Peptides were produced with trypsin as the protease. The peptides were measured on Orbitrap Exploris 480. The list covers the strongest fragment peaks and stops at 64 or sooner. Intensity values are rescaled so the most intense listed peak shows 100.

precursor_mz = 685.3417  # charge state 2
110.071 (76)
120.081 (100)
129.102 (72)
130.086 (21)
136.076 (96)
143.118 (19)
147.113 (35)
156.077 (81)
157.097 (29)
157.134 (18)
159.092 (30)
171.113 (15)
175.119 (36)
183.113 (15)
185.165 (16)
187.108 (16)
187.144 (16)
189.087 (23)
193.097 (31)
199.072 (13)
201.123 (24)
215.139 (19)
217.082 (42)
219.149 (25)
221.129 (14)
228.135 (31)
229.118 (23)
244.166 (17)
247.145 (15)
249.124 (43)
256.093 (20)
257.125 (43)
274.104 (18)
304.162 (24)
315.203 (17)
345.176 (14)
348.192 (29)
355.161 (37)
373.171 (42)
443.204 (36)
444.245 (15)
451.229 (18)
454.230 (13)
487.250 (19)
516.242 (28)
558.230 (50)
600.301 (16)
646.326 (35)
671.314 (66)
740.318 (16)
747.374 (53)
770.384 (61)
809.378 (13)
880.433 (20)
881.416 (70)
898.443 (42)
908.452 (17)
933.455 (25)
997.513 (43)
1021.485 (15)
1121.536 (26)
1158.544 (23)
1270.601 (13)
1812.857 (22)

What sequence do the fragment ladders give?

The precursor at m/z 685.3417 with charge 2+ has a neutral mass of 1368.669 Da.

y-ion series, C-terminus onward, starting at 19.018 (water plus a proton):
y1 156.077: +137.059 = H
y2 257.125: +101.048 = T
y3 443.204: +186.079 = W
y4 558.230: +115.026 = D
y5 671.314: +113.084 = L/I
y6 770.384: +99.070 = V
y7 898.443: +128.059 = Q
y8 997.513: +99.070 = V
y? 1270.601: +273.088 = unidentified residues
Interval from the last y ion to the full peptide (MH+): 99.08 = V

b-ion series, N-terminus onward, starting at 1.007 (a proton):
b? 157.097: +156.090 = a gap that fits R, or G + V (order open)
b? 373.171: +216.074 = a gap that fits D + T, or E + S (order open)
b? 600.301: +227.130 = a gap that fits A + R, or L/I + N, or Q + V (order open)

Joining the ladders at b 157.097 and y 1270.601: 57.01 = G

These steps get as far as VG{216.074}VQVLDWTH, leaving the gaps open. Read L as L or I.

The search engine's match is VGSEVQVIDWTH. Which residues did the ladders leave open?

Gap 216.074 -> SE (216.075)
Total: 1368.667 Da calculated, 1368.669 Da from the precursor.

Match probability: 0.99
Fragment ions:
- 110.071: H immonium
- 129.102: a2
- 156.077: y1
- 157.097: b2
- 159.092: W immonium
- 189.087: int. SE-CO
- 199.072: int. SE-H2O
- 201.123: int. EV-CO
- 217.082: int. SE
- 228.135: int. VQ
- 229.118: int. EV
- 256.093: int. GSE-H2O
- 257.125: y2
- 274.104: int. GSE
- 345.176: a4
- 355.161: b4-H2O
- 373.171: b4
- 443.204: y3
- 454.230: b5-H2O
- 516.242: int. IDWT
- 558.230: y4
- 600.301: b6
- 671.314: y5
- 770.384: y6
- 880.433: y7-H2O
- 881.416: y7-NH3
- 898.443: y7
- 997.513: y8
- 1270.601: y11